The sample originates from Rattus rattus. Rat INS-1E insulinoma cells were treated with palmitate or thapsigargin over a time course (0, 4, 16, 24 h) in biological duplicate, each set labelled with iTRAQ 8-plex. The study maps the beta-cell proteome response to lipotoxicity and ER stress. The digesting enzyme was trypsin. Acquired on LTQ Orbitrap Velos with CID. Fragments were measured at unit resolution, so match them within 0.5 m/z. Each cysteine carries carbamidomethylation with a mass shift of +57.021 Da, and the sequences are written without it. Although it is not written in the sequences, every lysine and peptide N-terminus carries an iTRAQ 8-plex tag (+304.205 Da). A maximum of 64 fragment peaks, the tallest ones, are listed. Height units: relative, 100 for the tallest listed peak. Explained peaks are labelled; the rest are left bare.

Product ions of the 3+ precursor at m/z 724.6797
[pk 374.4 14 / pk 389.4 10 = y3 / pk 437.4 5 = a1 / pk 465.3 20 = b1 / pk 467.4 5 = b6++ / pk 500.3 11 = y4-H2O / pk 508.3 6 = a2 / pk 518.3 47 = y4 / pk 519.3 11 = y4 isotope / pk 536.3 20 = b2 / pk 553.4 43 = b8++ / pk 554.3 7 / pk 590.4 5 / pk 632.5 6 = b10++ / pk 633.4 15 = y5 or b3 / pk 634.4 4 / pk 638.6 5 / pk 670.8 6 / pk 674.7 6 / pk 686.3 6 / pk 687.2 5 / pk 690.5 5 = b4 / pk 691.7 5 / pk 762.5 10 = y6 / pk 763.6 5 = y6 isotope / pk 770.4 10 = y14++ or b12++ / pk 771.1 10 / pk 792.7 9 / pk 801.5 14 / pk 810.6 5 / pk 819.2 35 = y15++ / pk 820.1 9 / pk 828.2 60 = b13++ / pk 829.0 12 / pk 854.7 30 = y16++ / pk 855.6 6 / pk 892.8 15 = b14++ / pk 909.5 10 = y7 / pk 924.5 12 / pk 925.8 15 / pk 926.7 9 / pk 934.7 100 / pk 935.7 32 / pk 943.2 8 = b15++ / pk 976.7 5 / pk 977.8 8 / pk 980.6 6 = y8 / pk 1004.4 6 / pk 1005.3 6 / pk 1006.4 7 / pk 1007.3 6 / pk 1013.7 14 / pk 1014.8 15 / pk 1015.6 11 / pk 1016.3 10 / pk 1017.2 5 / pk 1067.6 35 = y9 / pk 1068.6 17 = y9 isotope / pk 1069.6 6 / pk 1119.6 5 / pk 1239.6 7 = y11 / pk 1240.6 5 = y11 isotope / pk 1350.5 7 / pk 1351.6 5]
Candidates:
1. CAPGSRGDSAFEDETLR (very high, 99%)
Matched intensity: 53%
Protein: Tubby-like protein (Tulp3, F1M656)
Location: 46-62
Precursor neutral mass: 2171.017 Da